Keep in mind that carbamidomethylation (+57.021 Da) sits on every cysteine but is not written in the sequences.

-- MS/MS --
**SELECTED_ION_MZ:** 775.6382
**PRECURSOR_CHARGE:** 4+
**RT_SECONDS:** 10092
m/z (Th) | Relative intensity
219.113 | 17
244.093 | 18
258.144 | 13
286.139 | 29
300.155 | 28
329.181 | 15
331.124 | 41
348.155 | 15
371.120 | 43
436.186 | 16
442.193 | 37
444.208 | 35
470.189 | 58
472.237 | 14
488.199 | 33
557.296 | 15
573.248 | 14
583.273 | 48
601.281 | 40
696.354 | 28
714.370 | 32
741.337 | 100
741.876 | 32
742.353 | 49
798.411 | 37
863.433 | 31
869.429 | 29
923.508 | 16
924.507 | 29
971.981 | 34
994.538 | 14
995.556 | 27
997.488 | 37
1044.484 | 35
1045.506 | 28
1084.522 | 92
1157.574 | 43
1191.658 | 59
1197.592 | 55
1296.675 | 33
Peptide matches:
  ESGDVLLSGADIFAELGEVISGAKPAHCEK 99%
Mods: only the fixed ones
Elemental formula: C134H215N35O47S
Share of listed intensity explained: 74%
Bond coverage: 15 of 29
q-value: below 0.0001
Species: Mus musculus
Neutral mass: 3098.524 Da
Residues whose order the peaks leave open: E1-V5, S8-D11, F13-E15, G17-E18, G22-A23, P25-A26, C28-K30
Annotated peaks:
ion	m/z
y3	436.186
y4	573.248
y6	741.337
y7	869.429
y9	997.488
y10	1084.522
y11	1197.592
y12	1296.675
y14 2+	741.876
y15 2+	798.411
y18 2+	971.981
b5	488.199
b6	601.281
b7	714.370
b11	1044.484
b12	1157.574
y2-H2O	258.144
b4-H2O	371.120
b5-H2O	470.189
b6-H2O	583.273
b7-H2O	696.354
internal-FA	219.113
internal-GAD	244.093
internal-GEV	286.139
internal-ADI	300.155
internal-LSGA	329.181
internal-SGAD	331.124
internal-FAE	348.155

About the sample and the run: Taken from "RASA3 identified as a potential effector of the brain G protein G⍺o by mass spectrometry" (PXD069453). Sample source (organism): Mus musculus. Conditions of this sample: material: whole brain lysate immunoprecipitate; treatment: anti-Gαo IP, GDP; dose: 100 µM nucleotide; extract: gel plug in-gel tryptic digest. Enzyme used for proteolysis: trypsin. Instrument | Q Exactive Plus.